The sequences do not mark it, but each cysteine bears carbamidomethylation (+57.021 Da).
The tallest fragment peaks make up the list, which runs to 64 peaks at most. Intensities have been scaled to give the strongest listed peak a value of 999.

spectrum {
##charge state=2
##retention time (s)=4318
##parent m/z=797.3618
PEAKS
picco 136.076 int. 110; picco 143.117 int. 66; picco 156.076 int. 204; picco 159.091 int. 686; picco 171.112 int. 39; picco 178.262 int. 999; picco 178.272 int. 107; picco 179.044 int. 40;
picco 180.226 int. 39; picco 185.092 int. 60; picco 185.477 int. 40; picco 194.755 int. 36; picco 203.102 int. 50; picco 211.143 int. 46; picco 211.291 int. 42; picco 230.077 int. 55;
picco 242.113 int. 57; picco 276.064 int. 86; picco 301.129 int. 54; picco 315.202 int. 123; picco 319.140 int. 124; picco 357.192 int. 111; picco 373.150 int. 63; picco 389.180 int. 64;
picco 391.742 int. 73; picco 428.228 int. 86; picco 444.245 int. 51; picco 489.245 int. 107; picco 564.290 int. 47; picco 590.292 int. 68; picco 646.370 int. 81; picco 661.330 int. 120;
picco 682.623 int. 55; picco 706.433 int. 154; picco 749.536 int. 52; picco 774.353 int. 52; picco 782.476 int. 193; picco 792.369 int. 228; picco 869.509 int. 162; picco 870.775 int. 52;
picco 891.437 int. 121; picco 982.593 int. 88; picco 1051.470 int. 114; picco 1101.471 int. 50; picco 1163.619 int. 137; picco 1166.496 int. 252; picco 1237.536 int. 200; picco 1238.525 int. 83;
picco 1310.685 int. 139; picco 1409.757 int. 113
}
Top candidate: GLWADCVMATGLYH, very strong, 99%
PTMs: only the fixed ones; Formula: C71H104N18O20S2; Calculated mass: 1592.7116 Da; Error: -1.6 ppm; Matched intensity: 47%; Neutral mass: 1592.709 Da
Fragment matches:
imm(Y) 136.076
a2 143.117
y1 156.076
imm(W) 159.091
b2 171.112
internal DC 276.064
y2-18 301.129
y2 319.140
b3 357.192
internal WAD 373.150
b4 428.228
y4 489.245
y5 590.292
y6 661.330
y7-18 774.353
y7 792.369
y8 891.437
y9 1051.470
y10 1166.496
y11 1237.536

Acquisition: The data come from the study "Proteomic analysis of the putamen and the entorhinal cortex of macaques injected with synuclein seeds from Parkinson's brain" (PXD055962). Conditions of this sample: organism: Papio (baboon). Protease for the digest: trypsin. The measurements used Orbitrap Fusion Lumos as the mass spectrometer and HCD for fragmentation.